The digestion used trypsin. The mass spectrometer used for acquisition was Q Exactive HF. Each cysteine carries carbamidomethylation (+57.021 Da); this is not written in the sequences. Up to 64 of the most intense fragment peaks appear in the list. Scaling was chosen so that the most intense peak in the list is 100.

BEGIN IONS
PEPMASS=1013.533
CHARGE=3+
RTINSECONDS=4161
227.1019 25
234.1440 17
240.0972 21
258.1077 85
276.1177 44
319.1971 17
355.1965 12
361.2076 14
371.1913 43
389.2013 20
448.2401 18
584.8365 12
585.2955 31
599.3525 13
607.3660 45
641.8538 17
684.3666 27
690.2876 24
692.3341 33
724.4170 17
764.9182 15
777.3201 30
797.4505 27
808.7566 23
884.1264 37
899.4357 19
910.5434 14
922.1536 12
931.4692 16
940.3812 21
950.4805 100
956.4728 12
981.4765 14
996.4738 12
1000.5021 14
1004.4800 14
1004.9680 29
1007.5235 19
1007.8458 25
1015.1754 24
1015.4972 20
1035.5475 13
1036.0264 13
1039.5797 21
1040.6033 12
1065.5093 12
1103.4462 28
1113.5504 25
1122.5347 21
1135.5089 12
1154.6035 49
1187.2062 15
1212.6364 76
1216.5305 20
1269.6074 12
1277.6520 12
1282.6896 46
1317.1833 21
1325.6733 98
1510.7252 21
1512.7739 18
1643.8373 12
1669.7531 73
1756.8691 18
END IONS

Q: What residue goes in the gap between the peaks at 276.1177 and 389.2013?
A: They sit 113.0836 apart, and that matches leucine or isoleucine (L/I) (residue mass 113.0841).

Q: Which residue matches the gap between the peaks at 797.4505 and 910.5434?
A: Observed 113.0929, residue mass 113.0841, matched to leucine or isoleucine (L/I).

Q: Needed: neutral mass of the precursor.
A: Using (m/z − 1.00728) × 3, the mass is 3037.577 Da.

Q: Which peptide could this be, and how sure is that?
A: SSTLPEPEKSPELDFVKDEIIVHEATK
Confidence: highly likely

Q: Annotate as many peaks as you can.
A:
mz,ion
227.10,int(PE)
258.11,b3-H2O
276.12,b3
319.20,y3
355.20,int(PEK)
361.21,a4
371.19,b4-H2O
389.20,b4
448.24,y4
585.30,y5
641.85,y11^2+
684.37,y6
764.92,y13^2+
797.45,y7
910.54,y8
1000.50,b18^2+
1007.52,parent-H2O^3+
1007.85,parent-NH3^3+
1035.55,y18^2+
1039.58,y9
1154.60,y10
1212.64,y21^2+
1282.69,y11
1317.18,y23-NH3^2+
1325.67,y23^2+
1510.73,b14
1643.84,y14
1756.87,b16

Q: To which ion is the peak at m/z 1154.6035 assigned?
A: The signal at m/z 1154.6035 is annotated y10: the last 10 residues (DEIIVHEATK), charge 1+.

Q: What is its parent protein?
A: Reticulon-like protein (A0A7M7T9Y5), residues 270 to 296; the same sequence is also encoded elsewhere (other genes: 3).

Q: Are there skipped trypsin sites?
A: No cut occurred after K9 and K17, so the count is 2.